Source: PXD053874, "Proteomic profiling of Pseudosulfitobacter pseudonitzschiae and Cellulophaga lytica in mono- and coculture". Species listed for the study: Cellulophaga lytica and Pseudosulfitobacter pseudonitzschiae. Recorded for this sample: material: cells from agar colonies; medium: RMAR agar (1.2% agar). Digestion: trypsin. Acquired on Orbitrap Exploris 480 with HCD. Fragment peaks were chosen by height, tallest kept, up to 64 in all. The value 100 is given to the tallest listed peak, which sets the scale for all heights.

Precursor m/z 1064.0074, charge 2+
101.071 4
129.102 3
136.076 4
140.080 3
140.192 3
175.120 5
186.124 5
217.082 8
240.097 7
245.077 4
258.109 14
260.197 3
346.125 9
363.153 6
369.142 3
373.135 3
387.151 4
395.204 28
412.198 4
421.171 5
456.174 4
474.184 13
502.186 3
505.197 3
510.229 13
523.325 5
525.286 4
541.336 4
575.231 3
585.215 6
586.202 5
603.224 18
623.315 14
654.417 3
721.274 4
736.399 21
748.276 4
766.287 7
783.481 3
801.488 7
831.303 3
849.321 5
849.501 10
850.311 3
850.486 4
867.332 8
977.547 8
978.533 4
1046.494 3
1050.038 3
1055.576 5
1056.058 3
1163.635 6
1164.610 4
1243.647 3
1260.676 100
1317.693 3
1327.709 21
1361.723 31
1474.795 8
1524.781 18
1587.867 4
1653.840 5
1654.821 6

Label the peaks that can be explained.
- y1 +R, 175.120
- y3 +GY, 395.204
- y4 +D, 510.229
- y5 +L, 623.315
- y6 +L, 736.399
- y8 +QI, 977.547
- y9 +W, 1163.635
- y10 +P, 1260.676
- y11 +T, 1361.723
- y12 +Y, 1524.781
- y13 +E, 1653.840
- b2 +TD, 217.082
- b3 +E, 346.125
- b4 +Q, 474.184
- b5 +E, 603.224
- b6 +Y, 766.287
- b7 +T, 867.332
- y10-NH3, 1243.647
- b4-H2O, 456.174
- b5-H2O, 585.215
- b5-NH3, 586.202
- b6-H2O, 748.276
- b7-H2O, 849.321
- b7-NH3, 850.311
- a5, 575.231
- int. EQ-H2O, 240.097
- int. DE, 245.077
- int. EQ, 258.109
- int. EQE-H2O, 369.142
- int. DEQ, 373.135
- int. EQE, 387.151
- int. PWQ, 412.198
- int. QEY, 421.171
- int. PWQI, 525.286
- immonium Q, 101.071
- immonium Y, 136.076

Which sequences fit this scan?
TDEQEYTPWQILLDGYR [near certain]
Likely interfering peptide: ELGKLLFPQILESIDGDIK/2 at m/z 1064.60, with y2 260.197, b5 541.336, b6 654.417, b7 801.488, y12 1327.709, y14 1587.867